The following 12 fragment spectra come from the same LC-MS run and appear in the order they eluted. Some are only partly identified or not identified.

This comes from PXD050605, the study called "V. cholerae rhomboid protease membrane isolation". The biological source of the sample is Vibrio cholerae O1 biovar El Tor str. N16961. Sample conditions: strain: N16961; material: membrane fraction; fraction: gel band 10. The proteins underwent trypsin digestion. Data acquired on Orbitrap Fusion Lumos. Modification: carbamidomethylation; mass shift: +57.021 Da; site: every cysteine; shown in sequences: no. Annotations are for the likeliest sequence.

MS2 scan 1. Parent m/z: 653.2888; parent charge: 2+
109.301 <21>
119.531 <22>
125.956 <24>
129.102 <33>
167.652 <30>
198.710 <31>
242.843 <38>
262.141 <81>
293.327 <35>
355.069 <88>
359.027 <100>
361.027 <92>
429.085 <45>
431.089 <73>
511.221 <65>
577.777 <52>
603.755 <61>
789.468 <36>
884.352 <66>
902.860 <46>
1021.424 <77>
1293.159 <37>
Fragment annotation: 262.141 [y2 +DK], 884.352 [y8], 1021.424 [y9 +H], 511.221 [y9++], 603.755 [y11++ +GQ], 129.102 [a2]
Top hit: VGQHDAYDSADK
Conf.: highly likely
PTMs: none
Molecular formula: C54H80N16O22
Calculated mass: 1304.5633 Da
Precursor error: -0.2 ppm
Cleavages seen: 4 of 11
Residues the ladder does not order: G2-Q3, D5-A10, D11-K12

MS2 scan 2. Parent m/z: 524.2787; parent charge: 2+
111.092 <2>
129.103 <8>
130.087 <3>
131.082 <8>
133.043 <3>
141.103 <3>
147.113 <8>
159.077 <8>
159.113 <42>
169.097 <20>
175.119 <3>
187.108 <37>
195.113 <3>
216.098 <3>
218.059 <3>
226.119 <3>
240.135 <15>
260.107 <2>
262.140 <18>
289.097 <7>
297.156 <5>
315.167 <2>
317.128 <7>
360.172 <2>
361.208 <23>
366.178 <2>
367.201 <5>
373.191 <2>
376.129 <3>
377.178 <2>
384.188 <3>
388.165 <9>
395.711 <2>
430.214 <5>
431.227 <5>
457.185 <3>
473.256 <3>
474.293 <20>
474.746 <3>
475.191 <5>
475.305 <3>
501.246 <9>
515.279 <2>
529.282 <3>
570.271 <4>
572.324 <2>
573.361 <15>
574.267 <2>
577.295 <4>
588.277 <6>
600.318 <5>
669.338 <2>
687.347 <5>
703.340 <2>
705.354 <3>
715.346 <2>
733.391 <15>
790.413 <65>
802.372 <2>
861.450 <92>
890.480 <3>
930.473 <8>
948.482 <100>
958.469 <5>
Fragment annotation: 147.113 [y1 +K], 262.140 [y2 +D], 361.208 [y3 +V], 474.293 [y4 +I], 573.361 [y5 +V], 733.391 [y6 +C], 367.201 [y6++], 790.413 [y7 +G], 395.711 [y7++], 861.450 [y8 +A], 431.227 [y8++], 948.482 [y9 +S], 474.746 [y9++], 187.108 [b2 +VS], 315.167 [b4 +AG], 574.267 [b6 +CV], 687.347 [b7 +I], 129.103 [y1-H2O], 130.087 [y1-NH3], 930.473 [y9-H2O], 169.097 [b2-H2O], 240.135 [b3-H2O], 297.156 [b4-H2O], 457.185 [b5-H2O], 669.338 [b7-H2O], 159.113 [a2], 515.279 [prec-H2O++], 131.082 [int SA-CO], 159.077 [int SA], 216.098 [int SAG], 218.059 [int GC], 260.107 [int CV], 289.097 [int AGC], 317.128 [int GCV], 373.191 [int CVI], 376.129 [int SAGC], 388.165 [int AGCV], 430.214 [int GCVI], 133.043 [Imm-C(cam)]
Top hit: VSAGCVIVDK
Conf.: almost certain
PTMs: only the fixed ones
Molecular formula: C44H78N12O15S
Calculated mass: 1046.5430 Da
Precursor error: -0.2 ppm
Cleavages seen: 9 of 9
Residues the ladder does not order: none

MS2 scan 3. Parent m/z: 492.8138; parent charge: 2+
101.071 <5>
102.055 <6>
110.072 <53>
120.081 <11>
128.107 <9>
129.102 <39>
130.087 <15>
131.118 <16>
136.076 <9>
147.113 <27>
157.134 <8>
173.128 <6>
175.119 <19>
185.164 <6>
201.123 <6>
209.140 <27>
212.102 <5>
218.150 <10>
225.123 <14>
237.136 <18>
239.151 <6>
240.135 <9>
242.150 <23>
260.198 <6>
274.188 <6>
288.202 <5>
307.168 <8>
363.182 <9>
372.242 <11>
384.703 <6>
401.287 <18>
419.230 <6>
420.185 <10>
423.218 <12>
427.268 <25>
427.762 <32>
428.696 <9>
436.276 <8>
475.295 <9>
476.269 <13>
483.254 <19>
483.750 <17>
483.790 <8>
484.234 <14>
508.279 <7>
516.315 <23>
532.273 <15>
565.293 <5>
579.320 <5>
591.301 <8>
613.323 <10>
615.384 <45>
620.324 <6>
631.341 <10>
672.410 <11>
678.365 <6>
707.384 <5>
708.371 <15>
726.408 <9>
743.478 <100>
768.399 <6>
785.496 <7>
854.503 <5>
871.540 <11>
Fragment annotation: 175.119 [y1 +R], 288.202 [y2 +L], 401.287 [y3 +I], 516.315 [y4 +D], 615.384 [y5 +V], 743.478 [y6 +K], 372.242 [y6++], 871.540 [y7 +Q], 436.276 [y7++], 242.150 [b2 +IQ], 854.503 [y7-NH3], 427.268 [y7-H2O++], 427.762 [y7-NH3++], 225.123 [b2-NH3], 101.071 [Imm-Q]
Top hit: IQKVDILR
Conf.: almost certain
PTMs: none
Molecular formula: C44H81N13O12
Calculated mass: 983.6128 Da
Precursor error: +0.3 ppm
Cleavages seen: 7 of 7
Residues the ladder does not order: none
Looks chimeric with: HVASIAEHVANEAK (3+, m/z 492.59): 147.113 [y1], 218.150 [y2], 237.136 [b2], 532.273 [y5], 631.341 [y6], 708.371 [b7], 768.399 [y7]

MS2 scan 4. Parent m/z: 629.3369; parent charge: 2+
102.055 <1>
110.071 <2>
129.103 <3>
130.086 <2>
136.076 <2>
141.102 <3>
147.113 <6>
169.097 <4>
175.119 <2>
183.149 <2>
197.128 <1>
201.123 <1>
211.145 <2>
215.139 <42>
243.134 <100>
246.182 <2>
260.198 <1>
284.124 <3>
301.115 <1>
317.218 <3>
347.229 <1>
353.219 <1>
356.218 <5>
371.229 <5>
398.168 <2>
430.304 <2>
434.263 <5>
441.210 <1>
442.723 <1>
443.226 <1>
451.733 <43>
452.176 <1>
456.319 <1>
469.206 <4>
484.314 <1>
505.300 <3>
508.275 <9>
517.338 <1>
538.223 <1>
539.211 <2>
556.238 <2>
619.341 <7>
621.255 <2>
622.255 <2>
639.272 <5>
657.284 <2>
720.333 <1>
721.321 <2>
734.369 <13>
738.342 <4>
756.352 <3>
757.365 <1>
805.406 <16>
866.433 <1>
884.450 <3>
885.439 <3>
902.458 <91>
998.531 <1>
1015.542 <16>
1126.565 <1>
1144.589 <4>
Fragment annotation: 147.113 [y1 +K], 246.182 [y2 +V], 347.229 [y3 +T], 434.263 [y4 +S], 505.300 [y5 +A], 619.341 [y6 +N], 734.369 [y7 +D], 805.406 [y8 +A], 902.458 [y9 +P], 451.733 [y9++], 1015.542 [y10 +L], 508.275 [y10++], 1144.589 [y11 +E], 243.134 [b2 +IE], 356.218 [b3 +L], 129.103 [y1-H2O], 130.086 [y1-NH3], 884.450 [y9-H2O], 885.439 [y9-NH3], 442.723 [y9-H2O++], 1126.565 [y11-H2O], 215.139 [a2], 141.102 [int PA-CO], 169.097 [int PA], 183.149 [int LP-CO], 201.123 [int TV], 211.145 [int LP], 284.124 [int PAD], 301.115 [int ADN], 398.168 [int PADN], 469.206 [int PADNA], 556.238 [int PADNAS], 102.055 [Imm-E]
Top hit: IELPADNASTVK
Conf.: about even
Other candidates: IEIPADNASTVK (about even)
Mass alone cannot separate the I and L versions.

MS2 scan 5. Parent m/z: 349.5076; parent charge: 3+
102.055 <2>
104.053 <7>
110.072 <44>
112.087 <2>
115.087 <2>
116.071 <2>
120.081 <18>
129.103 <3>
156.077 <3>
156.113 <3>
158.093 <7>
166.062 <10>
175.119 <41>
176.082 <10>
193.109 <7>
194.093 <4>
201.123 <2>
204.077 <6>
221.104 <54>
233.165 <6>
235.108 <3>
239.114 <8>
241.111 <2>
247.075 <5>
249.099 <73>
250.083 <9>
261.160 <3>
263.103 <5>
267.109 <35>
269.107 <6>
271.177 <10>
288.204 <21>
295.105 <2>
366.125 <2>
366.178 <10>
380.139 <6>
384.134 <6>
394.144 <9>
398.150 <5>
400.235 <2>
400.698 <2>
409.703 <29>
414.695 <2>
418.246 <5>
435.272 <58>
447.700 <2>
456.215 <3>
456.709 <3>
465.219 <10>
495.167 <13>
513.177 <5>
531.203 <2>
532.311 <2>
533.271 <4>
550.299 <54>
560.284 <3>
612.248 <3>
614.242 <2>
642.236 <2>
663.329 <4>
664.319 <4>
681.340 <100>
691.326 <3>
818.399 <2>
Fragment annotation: 175.119 [y1 +R], 288.204 [y2 +I], 435.272 [y3 +F], 550.299 [y4 +D], 681.340 [y5 +M], 818.399 [y6 +H], 409.703 [y6++], 366.178 [b3 +VEH], 612.248 [b5 +MD], 158.093 [y1-NH3], 271.177 [y2-NH3], 418.246 [y3-NH3], 533.271 [y4-NH3], 663.329 [y5-H2O], 664.319 [y5-NH3], 400.698 [y6-H2O++], 465.219 [y7-H2O++], 201.123 [a2], 233.165 [int FI-CO], 235.108 [int DF-CO], 239.114 [int EH-CO], 241.111 [int HM-CO], 247.075 [int MD], 249.099 [int EH-H2O], 261.160 [int FI], 263.103 [int DF], 267.109 [int EH], 269.107 [int HM], 380.139 [int EHM-H2O], 384.134 [int HMD], 394.144 [int MDF], 398.150 [int EHM], 513.177 [int EHMD], 531.203 [int HMDF], 102.055 [Imm-E], 104.053 [Imm-M], 110.072 [Imm-H], 112.087 [Imm-R-NH3], 120.081 [Imm-F]
Top hit: VEHMDFIR
Conf.: almost certain
PTMs: none
Molecular formula: C46H71N13O13S
Calculated mass: 1045.5015 Da
Precursor error: -0.5 ppm
Cleavages seen: 6 of 7
Residues the ladder does not order: V1-E2

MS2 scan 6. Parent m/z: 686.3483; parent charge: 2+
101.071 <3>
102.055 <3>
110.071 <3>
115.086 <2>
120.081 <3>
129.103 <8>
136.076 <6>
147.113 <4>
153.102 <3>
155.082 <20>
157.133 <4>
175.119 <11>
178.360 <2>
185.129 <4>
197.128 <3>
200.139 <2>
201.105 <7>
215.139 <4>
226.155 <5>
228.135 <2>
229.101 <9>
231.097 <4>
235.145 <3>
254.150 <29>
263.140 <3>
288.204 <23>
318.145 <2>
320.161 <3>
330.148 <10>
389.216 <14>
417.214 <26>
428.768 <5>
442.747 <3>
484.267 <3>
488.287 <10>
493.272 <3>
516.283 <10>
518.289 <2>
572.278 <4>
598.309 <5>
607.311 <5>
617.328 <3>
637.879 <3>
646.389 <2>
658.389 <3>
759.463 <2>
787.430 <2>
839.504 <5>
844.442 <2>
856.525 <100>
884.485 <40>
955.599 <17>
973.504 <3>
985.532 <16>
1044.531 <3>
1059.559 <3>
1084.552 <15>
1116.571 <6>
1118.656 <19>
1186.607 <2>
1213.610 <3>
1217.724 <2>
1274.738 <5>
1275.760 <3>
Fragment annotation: 175.119 [y1 +R], 288.204 [y2 +I], 658.389 [y5 +QIE], 787.430 [y6 +E], 884.485 [y7 +P], 442.747 [y7++], 985.532 [y8 +T], 493.272 [y8++], 1116.571 [y9 +M], 607.311 [y10++ +P], 484.267 [y8-H2O++], 598.309 [y10-H2O++], 228.135 [a3], 330.148 [int PMT], 101.071 [Imm-Q], 102.055 [Imm-E]
Top hit: ASPMTPEQIEIR
Conf.: almost certain
PTMs: none
Molecular formula: C58H98N16O20S
Calculated mass: 1370.6864 Da
Precursor error: -3.2 ppm
Cleavages seen: 8 of 11
Residues the ladder does not order: A1-S2, Q8-E10

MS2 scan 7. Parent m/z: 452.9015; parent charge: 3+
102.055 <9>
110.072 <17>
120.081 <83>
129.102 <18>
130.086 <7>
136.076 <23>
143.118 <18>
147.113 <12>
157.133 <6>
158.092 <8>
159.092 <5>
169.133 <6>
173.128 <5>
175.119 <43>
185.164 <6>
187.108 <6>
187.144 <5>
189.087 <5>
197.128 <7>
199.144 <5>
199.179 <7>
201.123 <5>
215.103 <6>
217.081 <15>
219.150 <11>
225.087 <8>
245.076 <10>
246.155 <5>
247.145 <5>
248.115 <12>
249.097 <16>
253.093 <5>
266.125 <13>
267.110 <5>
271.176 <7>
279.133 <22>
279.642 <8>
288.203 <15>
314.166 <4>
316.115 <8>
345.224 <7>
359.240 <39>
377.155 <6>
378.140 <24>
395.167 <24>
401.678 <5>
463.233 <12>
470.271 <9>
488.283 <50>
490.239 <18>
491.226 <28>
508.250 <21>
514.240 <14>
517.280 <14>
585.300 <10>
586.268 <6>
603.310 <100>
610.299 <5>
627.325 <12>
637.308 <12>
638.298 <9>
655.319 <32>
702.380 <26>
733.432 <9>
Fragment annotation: 175.119 [y1 +R], 288.203 [y2 +L], 359.240 [y3 +A], 488.283 [y4 +E], 603.310 [y5 +D], 702.380 [y6 +V], 266.125 [b2 +QH], 395.167 [b3 +E], 508.250 [b4 +I], 655.319 [b5 +F], 158.092 [y1-NH3], 271.176 [y2-NH3], 470.271 [y4-H2O], 585.300 [y5-H2O], 248.115 [b2-H2O], 249.097 [b2-NH3], 377.155 [b3-H2O], 378.140 [b3-NH3], 490.239 [b4-H2O], 491.226 [b4-NH3], 637.308 [b5-H2O], 638.298 [b5-NH3], 627.325 [a5], 187.108 [int VD-CO], 215.103 [int VD], 217.081 [int DE-CO], 219.150 [int FV-CO], 245.076 [int DE], 247.145 [int FV], 267.110 [int HE], 316.115 [int DEA], 102.055 [Imm-E], 110.072 [Imm-H], 120.081 [Imm-F]
Top hit: QHEIFVDEALR
Conf.: almost certain
PTMs: none
Molecular formula: C60H93N17O19
Calculated mass: 1355.6834 Da
Precursor error: -0.5 ppm
Cleavages seen: 9 of 10
Residues the ladder does not order: Q1-H2

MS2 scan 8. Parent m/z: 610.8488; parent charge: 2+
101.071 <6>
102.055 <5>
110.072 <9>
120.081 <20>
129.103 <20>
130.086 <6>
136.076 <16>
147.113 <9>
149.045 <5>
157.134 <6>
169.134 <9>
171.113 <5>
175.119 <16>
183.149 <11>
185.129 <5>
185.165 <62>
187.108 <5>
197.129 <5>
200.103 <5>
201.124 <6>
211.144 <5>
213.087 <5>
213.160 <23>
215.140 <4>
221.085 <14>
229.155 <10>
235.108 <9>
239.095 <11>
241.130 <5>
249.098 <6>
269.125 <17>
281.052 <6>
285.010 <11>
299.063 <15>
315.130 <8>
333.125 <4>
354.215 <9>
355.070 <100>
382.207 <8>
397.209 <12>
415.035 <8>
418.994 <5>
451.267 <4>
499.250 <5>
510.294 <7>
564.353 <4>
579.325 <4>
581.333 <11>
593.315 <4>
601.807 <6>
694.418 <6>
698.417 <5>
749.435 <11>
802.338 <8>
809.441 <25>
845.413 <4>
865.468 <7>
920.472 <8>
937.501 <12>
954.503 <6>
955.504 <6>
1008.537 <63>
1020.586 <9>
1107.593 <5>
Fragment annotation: 147.113 [y1 +K], 397.209 [y3 +SY], 510.294 [y4 +L], 581.333 [y5 +A], 694.418 [y6 +I], 809.441 [y7 +D], 937.501 [y8 +Q], 1008.537 [y9 +A], 213.160 [b2 +LV], 129.103 [y1-H2O], 130.086 [y1-NH3], 920.472 [y8-NH3], 185.165 [a2], 315.130 [int AQD], 101.071 [Imm-Q], 136.076 [Imm-Y]
Top hit: LVAQDIALSYK
Conf.: almost certain
PTMs: none
Molecular formula: C56H93N13O17
Calculated mass: 1219.6812 Da
Precursor error: +1.5 ppm
Cleavages seen: 8 of 10
Residues the ladder does not order: L1-V2, S9-Y10

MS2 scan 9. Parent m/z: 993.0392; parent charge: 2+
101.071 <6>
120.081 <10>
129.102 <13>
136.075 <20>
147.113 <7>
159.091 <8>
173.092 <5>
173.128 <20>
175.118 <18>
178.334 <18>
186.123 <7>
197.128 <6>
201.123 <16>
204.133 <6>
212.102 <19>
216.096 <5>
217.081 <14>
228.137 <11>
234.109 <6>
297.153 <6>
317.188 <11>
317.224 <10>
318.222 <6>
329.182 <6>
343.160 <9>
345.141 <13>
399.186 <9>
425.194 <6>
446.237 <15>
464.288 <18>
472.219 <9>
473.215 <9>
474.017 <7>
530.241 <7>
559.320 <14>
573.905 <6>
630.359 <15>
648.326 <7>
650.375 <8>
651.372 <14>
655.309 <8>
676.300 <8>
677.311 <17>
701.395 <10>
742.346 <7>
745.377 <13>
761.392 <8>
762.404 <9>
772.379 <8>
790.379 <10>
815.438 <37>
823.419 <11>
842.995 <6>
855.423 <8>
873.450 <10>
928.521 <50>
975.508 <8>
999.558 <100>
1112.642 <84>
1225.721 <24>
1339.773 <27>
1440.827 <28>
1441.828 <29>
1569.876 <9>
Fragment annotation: 175.118 [y1 +R], 317.188 [y3 +AA], 446.237 [y4 +E], 559.320 [y5 +I], 630.359 [y6 +A], 701.395 [y7 +A], 815.438 [y8 +N], 928.521 [y9 +L], 999.558 [y10 +A], 1112.642 [y11 +L], 1225.721 [y12 +L], 1339.773 [y13 +N], 1440.827 [y14 +T], 201.123 [b2 +SI], 399.186 [b4-H2O], 742.346 [b7-H2O], 855.423 [b8-H2O], 173.128 [a2], 216.096 [int TN], 217.081 [int SE], 329.182 [int TNL], 345.141 [int SEQ], 101.071 [Imm-Q], 1441.828 [y14 13C]
Top hit: SISEQTNLLALNAAIEAAR
Conf.: more likely than not
Other candidates: SLSEQTNLLALNAAIEAAR (less likely)
Mass alone cannot separate the I and L versions.

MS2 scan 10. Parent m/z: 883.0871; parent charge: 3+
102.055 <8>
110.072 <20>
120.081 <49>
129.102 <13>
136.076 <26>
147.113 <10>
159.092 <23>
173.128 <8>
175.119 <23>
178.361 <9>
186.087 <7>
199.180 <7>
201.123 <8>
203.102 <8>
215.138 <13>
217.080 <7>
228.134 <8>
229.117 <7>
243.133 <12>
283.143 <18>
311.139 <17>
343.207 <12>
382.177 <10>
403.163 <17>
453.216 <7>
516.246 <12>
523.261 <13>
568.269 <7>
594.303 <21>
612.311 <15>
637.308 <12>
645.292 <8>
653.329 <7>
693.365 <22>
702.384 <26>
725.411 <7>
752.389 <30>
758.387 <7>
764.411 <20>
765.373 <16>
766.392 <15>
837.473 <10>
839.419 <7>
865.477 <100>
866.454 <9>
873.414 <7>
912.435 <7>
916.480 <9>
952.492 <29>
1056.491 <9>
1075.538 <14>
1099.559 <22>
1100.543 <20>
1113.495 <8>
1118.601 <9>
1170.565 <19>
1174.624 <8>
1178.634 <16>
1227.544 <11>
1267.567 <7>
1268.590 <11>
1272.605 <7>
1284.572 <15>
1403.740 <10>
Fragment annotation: 175.119 [y1 +R], 523.261 [y4 +ANY], 594.303 [y5 +A], 693.365 [y6 +V], 764.411 [y7 +A], 952.492 [y9 +ST], 1099.559 [y10 +F], 1267.567 [y22++], 243.133 [b2 +IE], 403.163 [b3 +C], 516.246 [b4 +L], 645.292 [b5 +E], 758.387 [b6 +L], 873.414 [b7 +D], 1100.543 [b9 +NL], 215.138 [a2], 102.055 [Imm-E], 120.081 [Imm-F], 136.076 [Imm-Y]
Top hit: IECLELDNLM[Oxidation]ETAFSTAVAANYR
Conf.: almost certain
PTMs: oxidation on M10
Molecular formula: C113H179N29O40S2
Calculated mass: 2646.2306 Da
Precursor error: +3.4 ppm
Cleavages seen: 15 of 22
Residues the ladder does not order: N8-L9, M10-A13, S15-T16, A20-Y22

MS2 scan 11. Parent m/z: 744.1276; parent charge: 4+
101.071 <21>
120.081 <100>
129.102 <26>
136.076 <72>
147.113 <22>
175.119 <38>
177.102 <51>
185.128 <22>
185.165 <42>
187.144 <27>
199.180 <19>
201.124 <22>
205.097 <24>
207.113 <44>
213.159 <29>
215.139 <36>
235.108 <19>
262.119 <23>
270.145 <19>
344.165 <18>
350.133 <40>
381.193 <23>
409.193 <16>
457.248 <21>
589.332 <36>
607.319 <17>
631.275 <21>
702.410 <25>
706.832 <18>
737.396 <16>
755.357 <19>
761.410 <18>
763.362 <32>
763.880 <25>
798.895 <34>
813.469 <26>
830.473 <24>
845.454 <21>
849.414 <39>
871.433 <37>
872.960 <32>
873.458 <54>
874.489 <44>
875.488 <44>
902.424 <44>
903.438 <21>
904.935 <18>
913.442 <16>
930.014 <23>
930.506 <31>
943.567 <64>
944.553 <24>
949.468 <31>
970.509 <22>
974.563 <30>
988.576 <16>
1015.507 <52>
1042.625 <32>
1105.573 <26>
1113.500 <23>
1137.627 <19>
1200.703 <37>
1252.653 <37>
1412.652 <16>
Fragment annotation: 175.119 [y1 +R], 1113.500 [y8], 1412.652 [y11 +DAL], 706.832 [y11++], 763.362 [y12++ +I], 798.895 [y13++ +A], 849.414 [y14++ +T], 913.442 [y15++ +Q], 205.097 [b2 +GF], 262.119 [b3 +G], 409.193 [b4 +F], 607.319 [b6 +VV], 904.935 [y15-NH3++], 177.102 [a2], 381.193 [a4], 101.071 [Imm-Q], 120.081 [Imm-F], 136.076 [Imm-Y]
Top hit: GFGFVVIAASQAQTAIDALNEKEYM[Oxidation]QR
Conf.: highly likely
PTMs: oxidation on M25
Molecular formula: C131H205N35O42S
Calculated mass: 2972.4702 Da
Precursor error: +3.7 ppm
Cleavages seen: 11 of 26
Residues the ladder does not order: G1-F2, I7-A12, D17-L19, N20-Q26

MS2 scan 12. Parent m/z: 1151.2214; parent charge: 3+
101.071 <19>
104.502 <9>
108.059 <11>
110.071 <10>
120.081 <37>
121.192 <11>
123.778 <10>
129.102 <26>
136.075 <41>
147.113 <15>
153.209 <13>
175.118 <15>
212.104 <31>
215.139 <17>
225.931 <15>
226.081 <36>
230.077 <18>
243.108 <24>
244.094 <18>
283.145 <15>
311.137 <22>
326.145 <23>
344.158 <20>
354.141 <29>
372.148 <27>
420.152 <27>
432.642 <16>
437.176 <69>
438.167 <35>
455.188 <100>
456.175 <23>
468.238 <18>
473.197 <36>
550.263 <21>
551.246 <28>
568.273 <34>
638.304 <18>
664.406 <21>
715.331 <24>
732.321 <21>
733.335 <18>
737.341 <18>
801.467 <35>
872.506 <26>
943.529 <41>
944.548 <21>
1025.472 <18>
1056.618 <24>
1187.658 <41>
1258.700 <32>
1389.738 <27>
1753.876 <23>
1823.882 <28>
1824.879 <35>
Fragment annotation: 147.113 [y1 +K], 664.406 [y6], 801.467 [y7 +H], 872.506 [y8 +A], 943.529 [y9 +A], 1056.618 [y10 +L], 1187.658 [y11 +M], 1258.700 [y12 +A], 1823.882 [y17], 244.094 [b2 +EN], 372.148 [b3 +Q], 473.197 [b4 +T], 129.102 [y1-H2O], 226.081 [b2-H2O], 354.141 [b3-H2O], 455.188 [b4-H2O], 456.175 [b4-NH3], 568.273 [b5-H2O], 732.321 [b6-NH3], 344.158 [a3], 215.139 [int TI], 230.077 [int DN], 243.108 [int NQ], 283.145 [int YF-CO], 311.137 [int YF], 101.071 [Imm-Q], 110.071 [Imm-H], 120.081 [Imm-F], 136.075 [Imm-Y], 1824.879 [y17 13C]
Top hit: ENQTIYFAFDNATIASDYEAMLAAHAAYLVK
Conf.: highly likely
PTMs: none
Molecular formula: C157H231N37O49S
Calculated mass: 3450.6442 Da
Precursor error: -0.5 ppm
Cleavages seen: 12 of 30
Residues the ladder does not order: E1-N2, I5-I14, A15-E19, A26-V30